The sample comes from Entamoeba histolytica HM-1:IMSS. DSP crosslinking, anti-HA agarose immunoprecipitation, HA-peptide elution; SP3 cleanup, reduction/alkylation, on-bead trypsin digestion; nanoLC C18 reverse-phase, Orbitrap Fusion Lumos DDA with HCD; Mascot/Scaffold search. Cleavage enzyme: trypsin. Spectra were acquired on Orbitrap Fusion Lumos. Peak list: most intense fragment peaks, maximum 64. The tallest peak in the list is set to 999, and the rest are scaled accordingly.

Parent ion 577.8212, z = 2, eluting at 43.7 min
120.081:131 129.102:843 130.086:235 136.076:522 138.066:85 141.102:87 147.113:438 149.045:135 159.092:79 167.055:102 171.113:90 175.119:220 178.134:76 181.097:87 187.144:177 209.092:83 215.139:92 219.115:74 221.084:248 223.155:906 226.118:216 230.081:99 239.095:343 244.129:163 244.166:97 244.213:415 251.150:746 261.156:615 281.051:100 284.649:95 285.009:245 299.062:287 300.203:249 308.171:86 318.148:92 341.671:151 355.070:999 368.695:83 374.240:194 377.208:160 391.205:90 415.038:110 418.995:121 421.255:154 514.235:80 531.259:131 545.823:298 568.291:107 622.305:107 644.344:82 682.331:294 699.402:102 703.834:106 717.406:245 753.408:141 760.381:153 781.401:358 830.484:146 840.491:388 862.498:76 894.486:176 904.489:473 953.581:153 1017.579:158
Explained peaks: y1 = 147.113; y2 = 261.156; y3 = 374.240; y8 = 904.489; y9 = 1017.579; b2 = 251.150; b3 = 308.171; b4 = 421.255; b5 = 568.291; b5^2+ = 284.649; b6 = 682.331; b6^2+ = 341.671; b7 = 781.401; b7^2+ = 391.205; b8 = 894.486; y1-H2O = 129.102; y1-NH3 = 130.086; y2-NH3 = 244.129; y8-CH4SO = 840.491; y9-CH4SO = 953.581; b7-CH4SO = 717.406; b8-CH4SO = 830.484; a2 = 223.155; a7 = 753.408; p-CH4SO^2+ = 545.823; internal GIM[+15.9949] = 318.148
Best candidate: HLGIM[+15.9949]NVINK - 99%
Modifications: oxidation on M5
Calculated monoisotopic mass: 1153.6278 Da
Explained intensity: 54%
Bonds covered: 9 of 9
Observed mass: 1153.628 Da
Residues whose order the peaks leave open: none